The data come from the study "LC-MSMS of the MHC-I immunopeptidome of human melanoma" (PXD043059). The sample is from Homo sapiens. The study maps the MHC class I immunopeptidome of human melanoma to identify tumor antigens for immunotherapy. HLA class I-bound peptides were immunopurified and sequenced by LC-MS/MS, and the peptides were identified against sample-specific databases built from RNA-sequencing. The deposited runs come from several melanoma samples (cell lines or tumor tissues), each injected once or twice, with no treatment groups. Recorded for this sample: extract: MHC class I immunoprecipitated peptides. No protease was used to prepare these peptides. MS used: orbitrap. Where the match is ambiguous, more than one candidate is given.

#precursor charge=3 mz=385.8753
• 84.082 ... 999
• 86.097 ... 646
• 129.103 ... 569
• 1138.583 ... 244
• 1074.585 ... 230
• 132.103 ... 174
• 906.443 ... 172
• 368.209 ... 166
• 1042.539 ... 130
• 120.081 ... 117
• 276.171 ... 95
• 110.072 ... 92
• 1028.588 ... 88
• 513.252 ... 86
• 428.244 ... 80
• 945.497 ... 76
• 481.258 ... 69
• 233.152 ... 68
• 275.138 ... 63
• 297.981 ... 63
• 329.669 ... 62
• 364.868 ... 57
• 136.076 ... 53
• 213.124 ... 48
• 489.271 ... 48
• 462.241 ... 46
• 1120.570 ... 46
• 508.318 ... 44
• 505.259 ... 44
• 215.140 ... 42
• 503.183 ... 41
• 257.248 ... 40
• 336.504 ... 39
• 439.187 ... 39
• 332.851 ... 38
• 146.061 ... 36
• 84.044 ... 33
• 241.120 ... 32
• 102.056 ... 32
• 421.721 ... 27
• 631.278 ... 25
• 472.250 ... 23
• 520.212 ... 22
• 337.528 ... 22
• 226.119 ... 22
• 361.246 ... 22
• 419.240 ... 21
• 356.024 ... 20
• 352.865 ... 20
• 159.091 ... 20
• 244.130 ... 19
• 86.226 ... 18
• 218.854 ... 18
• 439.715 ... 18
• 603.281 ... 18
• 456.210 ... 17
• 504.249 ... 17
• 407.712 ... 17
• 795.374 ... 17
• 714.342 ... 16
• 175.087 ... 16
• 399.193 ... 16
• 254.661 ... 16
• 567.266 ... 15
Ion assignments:
ion	m/z
y1 +L	132.10
y2 +T	233.15
y3 +K	361.25
y4 +F	508.32
y4(2+)	254.66
b4	520.21
b6 +KF	795.37
b7(2+) +K	462.24
y2-H2O	215.14
y8-H2O(2+)	505.26
b2-NH3	241.12
b4-CH4SO	456.21
b4-NH3	503.18
b5-NH3	631.28
b7-NH3	906.44
b8-NH3(2+)	504.25
E-H2O immonium	84.04
K-NH3 immonium	84.08
L/I immonium	86.10
E immonium	102.06
F immonium	120.08
Candidates, best first:
1. KEM[+15.9949]DKFKTL	0.99
PTMs: oxidation on M3
Molecular formula: C51H86N12O16S
Error: +3.0 ppm
Intensity explained: 48%
Bond coverage: 5 of 8
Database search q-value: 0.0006
Protein: DNA-dependent protein kinase catalytic subunit (PRKDC, P78527)
Protein's organism: Homo sapiens
Order not shown by the fragments: K1-D4